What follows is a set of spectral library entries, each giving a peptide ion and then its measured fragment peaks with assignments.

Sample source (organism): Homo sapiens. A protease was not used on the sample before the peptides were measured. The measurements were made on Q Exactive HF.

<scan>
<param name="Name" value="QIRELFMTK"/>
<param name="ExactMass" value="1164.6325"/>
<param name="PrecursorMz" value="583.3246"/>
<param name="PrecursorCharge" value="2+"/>
<peakList>
  <pt mz="83.683" intensity="5"/>
  <pt mz="83.699" intensity="15"/>
  <pt mz="83.706" intensity="9"/>
  <pt mz="84.045" intensity="17" label="imm(E-H2O)"/>
  <pt mz="84.081" intensity="85" label="imm(K-NH3)"/>
  <pt mz="86.097" intensity="45" label="imm(L/I)"/>
  <pt mz="87.056" intensity="4"/>
  <pt mz="93.146" intensity="4"/>
  <pt mz="101.071" intensity="11" label="a1"/>
  <pt mz="101.108" intensity="5" label="imm(K)"/>
  <pt mz="102.055" intensity="4" label="imm(E)"/>
  <pt mz="104.053" intensity="42" label="imm(M)"/>
  <pt mz="110.072" intensity="17"/>
  <pt mz="115.087" intensity="4"/>
  <pt mz="120.081" intensity="68" label="imm(F)"/>
  <pt mz="123.081" intensity="5"/>
  <pt mz="129.102" intensity="100" label="y1-H2O"/>
  <pt mz="130.065" intensity="5"/>
  <pt mz="130.086" intensity="44" label="y1-NH3"/>
  <pt mz="130.770" intensity="10"/>
  <pt mz="130.781" intensity="17"/>
  <pt mz="130.795" intensity="8"/>
  <pt mz="136.076" intensity="9"/>
  <pt mz="147.113" intensity="61" label="y1"/>
  <pt mz="166.086" intensity="12"/>
  <pt mz="197.129" intensity="8"/>
  <pt mz="212.139" intensity="5"/>
  <pt mz="214.156" intensity="8" label="a2"/>
  <pt mz="230.150" intensity="16" label="y2-H2O"/>
  <pt mz="231.124" intensity="6"/>
  <pt mz="233.096" intensity="4" label="internal MT"/>
  <pt mz="248.160" intensity="56" label="y2"/>
  <pt mz="277.118" intensity="7"/>
  <pt mz="315.039" intensity="6"/>
  <pt mz="379.200" intensity="10" label="y3"/>
  <pt mz="398.251" intensity="5" label="b3"/>
  <pt mz="493.242" intensity="5"/>
  <pt mz="523.144" intensity="5"/>
  <pt mz="526.268" intensity="5" label="y4"/>
  <pt mz="574.819" intensity="8"/>
  <pt mz="612.383" intensity="6" label="a5"/>
  <pt mz="619.714" intensity="4"/>
  <pt mz="623.352" intensity="8" label="b5-NH3"/>
  <pt mz="639.349" intensity="4" label="y5"/>
  <pt mz="640.376" intensity="26" label="b5"/>
  <pt mz="759.450" intensity="19" label="a6"/>
  <pt mz="769.439" intensity="4" label="b6-H2O"/>
  <pt mz="770.424" intensity="11" label="b6-NH3"/>
  <pt mz="787.446" intensity="91" label="b6"/>
  <pt mz="872.485" intensity="4"/>
  <pt mz="890.493" intensity="45" label="a7"/>
  <pt mz="900.483" intensity="5" label="b7-H2O"/>
  <pt mz="901.459" intensity="12" label="b7-NH3"/>
  <pt mz="907.477" intensity="5" label="y7-NH3"/>
  <pt mz="918.488" intensity="74" label="b7"/>
  <pt mz="924.493" intensity="5" label="y7"/>
  <pt mz="975.514" intensity="15"/>
  <pt mz="991.537" intensity="16" label="a8"/>
  <pt mz="1001.527" intensity="10" label="b8-H2O"/>
  <pt mz="1019.532" intensity="24" label="b8"/>
  <pt mz="1037.585" intensity="4" label="y8"/>
  <pt mz="1038.543" intensity="6"/>
  <pt mz="1147.627" intensity="22"/>
  <pt mz="1165.635" intensity="55" label="p"/>
</peakList>
</scan>
Estimated confidence: high

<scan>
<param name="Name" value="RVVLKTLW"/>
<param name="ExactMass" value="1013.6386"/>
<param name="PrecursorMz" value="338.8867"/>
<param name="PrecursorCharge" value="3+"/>
<peakList>
  <pt mz="72.082" intensity="37" label="imm(V)"/>
  <pt mz="83.684" intensity="7"/>
  <pt mz="83.695" intensity="19"/>
  <pt mz="84.082" intensity="24" label="imm(K-NH3)"/>
  <pt mz="86.097" intensity="47" label="imm(L/I)"/>
  <pt mz="89.060" intensity="4"/>
  <pt mz="97.065" intensity="4"/>
  <pt mz="109.065" intensity="9"/>
  <pt mz="111.045" intensity="5"/>
  <pt mz="113.060" intensity="8"/>
  <pt mz="123.081" intensity="100"/>
  <pt mz="125.060" intensity="5"/>
  <pt mz="127.076" intensity="4"/>
  <pt mz="129.103" intensity="18"/>
  <pt mz="130.065" intensity="17"/>
  <pt mz="130.748" intensity="6"/>
  <pt mz="130.759" intensity="4"/>
  <pt mz="130.770" intensity="13"/>
  <pt mz="130.776" intensity="5"/>
  <pt mz="130.785" intensity="12"/>
  <pt mz="137.060" intensity="6"/>
  <pt mz="139.076" intensity="4"/>
  <pt mz="146.060" intensity="5"/>
  <pt mz="153.091" intensity="10"/>
  <pt mz="159.092" intensity="23" label="imm(W)"/>
  <pt mz="169.087" intensity="14"/>
  <pt mz="179.107" intensity="4"/>
  <pt mz="187.087" intensity="3" label="y1-H2O"/>
  <pt mz="187.145" intensity="14"/>
  <pt mz="188.071" intensity="39"/>
  <pt mz="191.108" intensity="5"/>
  <pt mz="193.087" intensity="3"/>
  <pt mz="195.102" intensity="16"/>
  <pt mz="205.098" intensity="7" label="y1"/>
  <pt mz="208.970" intensity="6"/>
  <pt mz="215.140" intensity="3"/>
  <pt mz="219.103" intensity="3"/>
  <pt mz="221.154" intensity="12"/>
  <pt mz="228.182" intensity="7" label="a2"/>
  <pt mz="235.133" intensity="5"/>
  <pt mz="256.177" intensity="15" label="b2"/>
  <pt mz="261.149" intensity="4"/>
  <pt mz="263.128" intensity="4"/>
  <pt mz="275.165" intensity="7"/>
  <pt mz="279.123" intensity="3"/>
  <pt mz="279.161" intensity="4"/>
  <pt mz="281.139" intensity="7"/>
  <pt mz="293.176" intensity="5"/>
  <pt mz="303.160" intensity="8"/>
  <pt mz="321.132" intensity="4"/>
  <pt mz="321.170" intensity="17"/>
  <pt mz="327.251" intensity="5" label="a3"/>
  <pt mz="355.246" intensity="19" label="b3"/>
  <pt mz="440.336" intensity="5" label="a4"/>
  <pt mz="468.329" intensity="10" label="b4"/>
  <pt mz="479.147" intensity="3"/>
  <pt mz="485.357" intensity="11"/>
  <pt mz="523.100" intensity="7"/>
  <pt mz="547.322" intensity="5" label="y4"/>
  <pt mz="574.001" intensity="3"/>
  <pt mz="596.426" intensity="12" label="b5"/>
  <pt mz="665.820" intensity="4"/>
  <pt mz="757.495" intensity="4"/>
  <pt mz="887.692" intensity="6"/>
</peakList>
</scan>
Estimated confidence: high

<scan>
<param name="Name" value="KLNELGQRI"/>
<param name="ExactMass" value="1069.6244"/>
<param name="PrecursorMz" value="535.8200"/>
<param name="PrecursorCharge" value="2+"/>
<peakList>
  <pt mz="83.702" intensity="3"/>
  <pt mz="83.709" intensity="3"/>
  <pt mz="84.045" intensity="9" label="imm(E-H2O)"/>
  <pt mz="84.081" intensity="100" label="imm(K-NH3)"/>
  <pt mz="85.066" intensity="2"/>
  <pt mz="86.097" intensity="30" label="imm(L/I)"/>
  <pt mz="101.072" intensity="5" label="imm(Q)"/>
  <pt mz="101.108" intensity="6" label="a1"/>
  <pt mz="102.055" intensity="5" label="imm(E)"/>
  <pt mz="115.087" intensity="4"/>
  <pt mz="116.071" intensity="4"/>
  <pt mz="120.081" intensity="8"/>
  <pt mz="129.103" intensity="80"/>
  <pt mz="130.050" intensity="2"/>
  <pt mz="130.773" intensity="3"/>
  <pt mz="130.786" intensity="5"/>
  <pt mz="130.796" intensity="4"/>
  <pt mz="132.102" intensity="3" label="y1"/>
  <pt mz="136.076" intensity="7"/>
  <pt mz="147.077" intensity="5"/>
  <pt mz="153.103" intensity="2"/>
  <pt mz="159.092" intensity="5"/>
  <pt mz="173.082" intensity="4"/>
  <pt mz="175.071" intensity="2"/>
  <pt mz="182.082" intensity="2"/>
  <pt mz="182.130" intensity="2"/>
  <pt mz="183.113" intensity="3"/>
  <pt mz="188.072" intensity="2"/>
  <pt mz="197.165" intensity="5"/>
  <pt mz="200.140" intensity="4"/>
  <pt mz="219.136" intensity="10"/>
  <pt mz="224.176" intensity="3" label="b2-H2O"/>
  <pt mz="225.160" intensity="2" label="b2-NH3"/>
  <pt mz="242.187" intensity="2" label="b2"/>
  <pt mz="281.052" intensity="2"/>
  <pt mz="299.063" intensity="8"/>
  <pt mz="329.198" intensity="2"/>
  <pt mz="361.220" intensity="3"/>
  <pt mz="416.228" intensity="10"/>
  <pt mz="455.274" intensity="2" label="y4-H2O"/>
  <pt mz="473.284" intensity="9" label="y4"/>
  <pt mz="518.262" intensity="8"/>
  <pt mz="523.120" intensity="2"/>
  <pt mz="523.159" intensity="2"/>
  <pt mz="553.267" intensity="2"/>
  <pt mz="557.341" intensity="18"/>
  <pt mz="571.792" intensity="2"/>
  <pt mz="586.370" intensity="8" label="y5"/>
  <pt mz="626.365" intensity="9"/>
  <pt mz="649.436" intensity="2"/>
  <pt mz="655.381" intensity="2" label="b6"/>
  <pt mz="674.361" intensity="2"/>
  <pt mz="712.372" intensity="2"/>
  <pt mz="715.411" intensity="5" label="y6"/>
  <pt mz="716.364" intensity="2"/>
  <pt mz="773.431" intensity="20"/>
  <pt mz="812.428" intensity="2" label="y7-NH3"/>
  <pt mz="829.454" intensity="34" label="y7"/>
  <pt mz="840.435" intensity="3"/>
  <pt mz="844.471" intensity="17"/>
  <pt mz="855.464" intensity="2"/>
  <pt mz="942.541" intensity="21" label="y8"/>
  <pt mz="972.564" intensity="9"/>
  <pt mz="1083.140" intensity="2"/>
</peakList>
</scan>
Estimated confidence: high